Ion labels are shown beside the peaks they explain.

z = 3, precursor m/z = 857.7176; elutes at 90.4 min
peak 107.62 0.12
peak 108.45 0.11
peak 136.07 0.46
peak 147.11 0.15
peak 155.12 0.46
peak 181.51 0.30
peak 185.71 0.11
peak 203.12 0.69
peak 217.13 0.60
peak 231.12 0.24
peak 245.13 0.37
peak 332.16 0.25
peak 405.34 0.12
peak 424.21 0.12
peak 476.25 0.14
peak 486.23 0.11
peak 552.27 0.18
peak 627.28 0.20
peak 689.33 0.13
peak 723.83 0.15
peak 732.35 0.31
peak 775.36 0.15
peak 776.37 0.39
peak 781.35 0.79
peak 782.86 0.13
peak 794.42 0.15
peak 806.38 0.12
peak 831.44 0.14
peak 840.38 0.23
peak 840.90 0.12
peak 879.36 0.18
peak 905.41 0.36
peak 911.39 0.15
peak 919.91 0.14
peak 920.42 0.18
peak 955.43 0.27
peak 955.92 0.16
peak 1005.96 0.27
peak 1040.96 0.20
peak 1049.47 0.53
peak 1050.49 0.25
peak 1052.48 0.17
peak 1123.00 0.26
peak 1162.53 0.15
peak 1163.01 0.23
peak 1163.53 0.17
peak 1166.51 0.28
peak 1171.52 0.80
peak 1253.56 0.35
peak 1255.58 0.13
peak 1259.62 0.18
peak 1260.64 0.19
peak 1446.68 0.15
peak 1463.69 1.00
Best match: none found
Precursor neutral mass: 2570.131 Da

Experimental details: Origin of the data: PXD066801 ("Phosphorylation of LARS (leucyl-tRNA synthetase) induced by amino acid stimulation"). The sample originates from Homo sapiens. Sample conditions: strain: HEK293T; material: cells; genotype: overexpression of FLAG-tagged LARS; extract: anti-FLAG affinity purification, in-gel digest of LARS band. The proteins had been digested by trypsin. The instrument was Orbitrap Eclipse.